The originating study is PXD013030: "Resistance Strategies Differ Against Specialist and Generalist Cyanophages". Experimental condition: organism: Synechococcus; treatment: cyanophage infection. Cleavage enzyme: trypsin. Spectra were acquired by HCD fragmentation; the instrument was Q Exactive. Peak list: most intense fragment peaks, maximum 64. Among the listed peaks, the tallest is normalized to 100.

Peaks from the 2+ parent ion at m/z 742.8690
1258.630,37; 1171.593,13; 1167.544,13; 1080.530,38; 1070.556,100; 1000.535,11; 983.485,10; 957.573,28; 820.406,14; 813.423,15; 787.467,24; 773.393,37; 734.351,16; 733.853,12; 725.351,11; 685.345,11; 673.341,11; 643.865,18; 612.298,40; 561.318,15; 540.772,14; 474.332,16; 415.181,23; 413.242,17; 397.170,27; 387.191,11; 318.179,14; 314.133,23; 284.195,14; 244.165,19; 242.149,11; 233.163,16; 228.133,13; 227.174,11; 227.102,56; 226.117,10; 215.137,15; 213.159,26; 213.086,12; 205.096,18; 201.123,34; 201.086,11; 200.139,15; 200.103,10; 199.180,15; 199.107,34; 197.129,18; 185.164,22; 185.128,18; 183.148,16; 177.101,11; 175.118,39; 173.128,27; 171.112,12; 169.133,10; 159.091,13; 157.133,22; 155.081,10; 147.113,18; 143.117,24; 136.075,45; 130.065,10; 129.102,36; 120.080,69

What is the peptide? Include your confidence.
PESTPSLPDWLSR (confident, 99%)

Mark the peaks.
- 1070.556: y9
- 227.102: b2
- 175.118: y1
- 1258.630: y11
- 773.393: y6
- 199.107: a2
- 397.170: b4-H2O
- 314.133: b3
- 415.181: b4
- 734.351: prec-NH3++
- 561.318: y4
- 1171.593: y10
- 159.091: immonium W
- 685.345: y12-H2O++

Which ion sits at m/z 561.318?
That peak, m/z 561.318, is y4: the last 4 residues (WLSR), charge 1+.

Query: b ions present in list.
b2, b3 and b4.

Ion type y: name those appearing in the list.
y1, y4, y6, y9, y10 and y11.